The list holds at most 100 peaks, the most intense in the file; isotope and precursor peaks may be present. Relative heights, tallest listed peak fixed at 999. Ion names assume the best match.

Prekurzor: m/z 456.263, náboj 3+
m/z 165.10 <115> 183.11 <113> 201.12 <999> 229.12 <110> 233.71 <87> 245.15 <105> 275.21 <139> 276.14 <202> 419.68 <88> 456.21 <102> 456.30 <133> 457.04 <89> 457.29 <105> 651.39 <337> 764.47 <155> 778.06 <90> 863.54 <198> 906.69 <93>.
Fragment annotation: 275.21: y2 | 651.39: y5 | 764.47: y6 | 863.54: y7 | 229.12: b2 | 201.12: a2 | 276.14: int(FQ)
Candidate peptides:
  DLFQVIYNVKK, probability 0.99
PTMs: none; Protein match: Disabled homolog 2 (Dab2, P98078); Protein positions: 164-174; Organism: Mus musculus

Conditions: Sample: Mus musculus. Protein cleavage by trypsin. Instrument: Orbitrap Exploris 480; fragmentation: HCD.